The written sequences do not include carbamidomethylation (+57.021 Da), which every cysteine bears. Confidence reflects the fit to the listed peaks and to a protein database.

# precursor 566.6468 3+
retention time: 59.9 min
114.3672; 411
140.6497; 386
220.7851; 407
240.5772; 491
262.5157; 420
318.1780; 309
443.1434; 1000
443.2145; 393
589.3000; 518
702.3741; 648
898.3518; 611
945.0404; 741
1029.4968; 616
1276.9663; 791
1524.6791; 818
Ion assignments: [(318.1780, "y3"), (589.3000, "y6"), (702.3741, "y7")]
Best hit: QSNIVNINLLGDVNGK (toss-up, 60%)

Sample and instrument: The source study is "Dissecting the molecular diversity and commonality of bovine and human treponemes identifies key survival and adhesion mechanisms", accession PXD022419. Sample conditions: material: cell pellet. The enzyme used for digestion was trypsin. Which instrument? Q Exactive.